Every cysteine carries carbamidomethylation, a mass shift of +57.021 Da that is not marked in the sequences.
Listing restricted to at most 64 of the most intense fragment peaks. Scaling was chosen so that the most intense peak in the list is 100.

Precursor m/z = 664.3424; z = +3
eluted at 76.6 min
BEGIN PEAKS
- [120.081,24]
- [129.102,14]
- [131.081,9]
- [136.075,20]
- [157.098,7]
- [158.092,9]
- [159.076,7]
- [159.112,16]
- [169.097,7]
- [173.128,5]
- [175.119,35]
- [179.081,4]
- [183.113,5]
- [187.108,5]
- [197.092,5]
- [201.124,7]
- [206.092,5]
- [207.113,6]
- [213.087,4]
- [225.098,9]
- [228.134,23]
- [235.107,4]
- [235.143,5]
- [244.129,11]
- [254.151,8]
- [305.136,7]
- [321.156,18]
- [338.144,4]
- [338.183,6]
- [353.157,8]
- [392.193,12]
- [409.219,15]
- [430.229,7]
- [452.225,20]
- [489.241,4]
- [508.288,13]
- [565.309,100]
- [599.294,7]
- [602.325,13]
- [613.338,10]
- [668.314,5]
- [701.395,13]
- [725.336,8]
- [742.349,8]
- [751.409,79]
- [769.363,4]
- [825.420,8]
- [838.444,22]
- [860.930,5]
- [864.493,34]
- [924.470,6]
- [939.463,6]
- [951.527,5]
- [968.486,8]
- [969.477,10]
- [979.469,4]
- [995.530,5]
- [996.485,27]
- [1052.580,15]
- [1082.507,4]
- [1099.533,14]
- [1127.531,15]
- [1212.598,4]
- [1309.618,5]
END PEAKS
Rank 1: GTLNARPDNGMLSVGVAYR
Estimated probability: 99%
PTMs: none
Chemical formula: C84H139N27O27S
Monoisotopic mass: 1990.0054 Da
Error: -0.0 ppm
Bonds covered: 12 of 18
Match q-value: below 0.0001
Taxon: Proteus mirabilis
Neutral mass: 1990.005 Da
Peak labels:
- 175.119: y1
- 338.183: y2
- 409.219: y3
- 508.288: y4
- 565.309: y5
- 751.409: y7
- 864.493: y8
- 995.530: y9
- 159.076: b2
- 613.338: b6
- 825.420: b8
- 939.463: b9
- 996.485: b10
- 1127.531: b11
- 158.092: y1-17
- 321.156: y2-17
- 392.193: y3-17
- 254.151: b3-18
- 131.081: a2
- 968.486: a10
- 1099.533: a11
- 129.102: int VG-28
- 157.098: int VG
- 159.112: int SV-28
- 169.097: int SV-18
- 173.128: int LS-28
- 183.113: int LS-18
- 187.108: int SV
- 201.124: int LS
- 207.113: int AY-28
- 213.087: int PD
- 228.134: int LN
- 235.107: int AY
- 244.129: int SVG
- 136.075: Y immonium
Probable co-eluting peptide: HSQVFSTAEDNQSAVTIHVLQGER (4+), giving b2 225.098, b3 353.157, b4 452.225, y4 489.241, b5 599.294, y5 602.325, y6 701.395, y9 1052.580

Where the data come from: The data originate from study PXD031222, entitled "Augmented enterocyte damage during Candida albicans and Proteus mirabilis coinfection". Species listed for the study: Candida albicans and Proteus mirabilis HI4320. The sample: strain: HI4320; medium: KBM cell culture medium; treatment: none (unconditioned medium); time: 5 h. The proteins were cleaved with trypsin. Spectra from Q Exactive HF.